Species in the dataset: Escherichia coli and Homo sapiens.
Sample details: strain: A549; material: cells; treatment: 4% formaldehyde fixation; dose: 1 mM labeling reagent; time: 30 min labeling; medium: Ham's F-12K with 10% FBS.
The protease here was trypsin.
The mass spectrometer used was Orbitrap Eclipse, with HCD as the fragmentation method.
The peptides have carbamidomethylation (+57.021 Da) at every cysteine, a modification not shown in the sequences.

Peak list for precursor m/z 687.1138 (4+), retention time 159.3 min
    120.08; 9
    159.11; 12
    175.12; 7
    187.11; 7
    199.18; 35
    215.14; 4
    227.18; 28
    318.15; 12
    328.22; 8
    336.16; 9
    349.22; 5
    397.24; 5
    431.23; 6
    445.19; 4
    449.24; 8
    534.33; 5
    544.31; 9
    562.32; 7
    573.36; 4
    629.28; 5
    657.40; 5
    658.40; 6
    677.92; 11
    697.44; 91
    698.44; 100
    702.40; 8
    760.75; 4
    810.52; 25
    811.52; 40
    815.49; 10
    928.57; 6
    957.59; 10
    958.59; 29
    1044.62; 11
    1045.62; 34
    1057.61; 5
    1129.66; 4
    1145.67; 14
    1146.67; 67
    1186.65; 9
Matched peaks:
* 175.12 = y1
* 629.28 = b5
* 760.75 = y20^3+
* 1129.66 = y10
Shortlist:
- HAAWYPSEILDPHVVLLTSDNVIR	0.60
Probably mixed in: SVEELLEAELLK (2+), giving b2 187.11, b4 445.19, y5 573.36, y6 702.40, y7 815.49, y8 928.57, y9 1057.61, y10 1186.65